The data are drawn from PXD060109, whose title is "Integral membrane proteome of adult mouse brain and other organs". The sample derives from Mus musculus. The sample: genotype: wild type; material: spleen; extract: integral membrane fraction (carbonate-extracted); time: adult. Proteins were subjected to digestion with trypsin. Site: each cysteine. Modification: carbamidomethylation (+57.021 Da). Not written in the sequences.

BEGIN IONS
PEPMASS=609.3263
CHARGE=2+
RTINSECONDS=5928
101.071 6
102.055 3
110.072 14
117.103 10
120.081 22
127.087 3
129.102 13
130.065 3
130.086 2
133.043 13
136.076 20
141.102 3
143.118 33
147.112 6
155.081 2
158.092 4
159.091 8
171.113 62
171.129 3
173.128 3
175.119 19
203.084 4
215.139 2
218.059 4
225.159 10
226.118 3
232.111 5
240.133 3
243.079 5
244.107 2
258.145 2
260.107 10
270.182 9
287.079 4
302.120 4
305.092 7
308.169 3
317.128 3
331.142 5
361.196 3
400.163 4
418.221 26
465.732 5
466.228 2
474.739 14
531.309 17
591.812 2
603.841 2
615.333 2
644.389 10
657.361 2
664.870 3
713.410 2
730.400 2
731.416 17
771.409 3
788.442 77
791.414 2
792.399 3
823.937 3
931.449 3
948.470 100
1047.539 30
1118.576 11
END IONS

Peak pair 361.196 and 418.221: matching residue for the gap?
Here the gap is 57.025, a match for glycine (G) with its residue mass of 57.021.

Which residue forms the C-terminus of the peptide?
Arginine, symbol R.

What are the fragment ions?
y1 (175.119), y2 (361.196), y3 (418.221), y4 (531.309), y5 (644.389), y6 (731.416), y7 (788.442), y8 (948.470), y8^2+ (474.739), y9 (1047.539), y10 (1118.576), b2 (171.113), b3 (270.182), y1-17 (158.092), y6-18 (713.410), y7-17 (771.409), y8-17 (931.449), y8-18^2+ (465.732), y8-17^2+ (466.228), a2 (143.118), internal CG (218.059), internal VC-28 (232.111), internal GSL-18 (240.133), internal GW (244.107), internal GSL (258.145), internal VC (260.107), internal CGS-18 (287.079), internal CGS (305.092), internal VCG (317.128), internal AVC (331.142), immonium C(cam) (133.043), immonium W (159.091)

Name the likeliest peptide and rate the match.
VAVCGSLIGWR (near certain, 99%)

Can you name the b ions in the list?
b2 and b3.

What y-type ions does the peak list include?
y1, y2, y3, y4, y5, y6, y7, y8, y9 and y10.

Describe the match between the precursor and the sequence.
The expected m/z is 609.3266, making the error -0.5 ppm.